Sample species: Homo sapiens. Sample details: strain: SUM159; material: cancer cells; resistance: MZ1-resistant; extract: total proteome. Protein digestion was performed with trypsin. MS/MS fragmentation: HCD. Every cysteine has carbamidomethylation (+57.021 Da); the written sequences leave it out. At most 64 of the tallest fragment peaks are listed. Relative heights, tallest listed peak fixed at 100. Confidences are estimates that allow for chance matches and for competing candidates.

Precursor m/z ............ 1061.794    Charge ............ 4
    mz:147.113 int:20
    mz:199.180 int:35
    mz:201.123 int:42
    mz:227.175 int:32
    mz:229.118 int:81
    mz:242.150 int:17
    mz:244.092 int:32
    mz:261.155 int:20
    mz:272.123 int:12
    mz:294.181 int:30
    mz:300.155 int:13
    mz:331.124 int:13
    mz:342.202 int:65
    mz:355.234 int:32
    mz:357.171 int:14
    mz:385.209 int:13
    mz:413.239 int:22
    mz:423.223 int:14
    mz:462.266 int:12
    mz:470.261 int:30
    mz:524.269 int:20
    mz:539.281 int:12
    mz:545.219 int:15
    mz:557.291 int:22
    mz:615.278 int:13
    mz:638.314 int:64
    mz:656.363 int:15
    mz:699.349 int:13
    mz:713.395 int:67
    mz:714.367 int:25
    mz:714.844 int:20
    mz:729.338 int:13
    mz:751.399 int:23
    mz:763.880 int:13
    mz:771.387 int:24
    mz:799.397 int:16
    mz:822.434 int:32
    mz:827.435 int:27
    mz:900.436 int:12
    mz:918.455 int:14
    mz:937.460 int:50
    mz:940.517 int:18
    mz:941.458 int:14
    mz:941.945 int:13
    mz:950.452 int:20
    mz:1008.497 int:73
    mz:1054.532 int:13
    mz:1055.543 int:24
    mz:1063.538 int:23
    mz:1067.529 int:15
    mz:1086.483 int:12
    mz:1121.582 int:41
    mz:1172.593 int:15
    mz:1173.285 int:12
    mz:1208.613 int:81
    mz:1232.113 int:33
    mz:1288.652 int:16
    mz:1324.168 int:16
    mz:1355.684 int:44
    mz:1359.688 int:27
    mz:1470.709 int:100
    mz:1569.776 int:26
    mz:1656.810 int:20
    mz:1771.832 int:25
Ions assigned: y(1) 147.113, y(2) 261.155, y(6) 713.395, y(7) 827.435, y(8) 940.517, y(9) 1055.543, y(19)++ 1067.529, y(22)++ 1232.113, y(23)++ 1288.652, y(24)++ 1324.168, y(25)++ 1359.688, y(33)+++ 1172.593, b(2) 229.118, b(3) 342.202, b(4) 413.239, b(7) 729.338, b(10)-CH4SO 1008.497, a(2) 201.123, int(AVA) 242.150, int(IAD) 300.155, int(VAAL) 355.234
Proposed sequence: DLIADSNPM[Oxidation]VVANAVAALSEISESHPNSNLLDLNPQNINK
Match confidence: highly likely
PTMs: oxidation on M9
Elemental formula: C180H295N51O65S
Backbone bonds with an ion: 15 of 39
Source protein: AP-2 complex subunit beta (AP2B1, P63010)
Neutral mass: 4243.147 Da
Residues the ladder does not order: D1-L2, D5-N7, P8-V15, S19-I21, S22-L31, P35-I38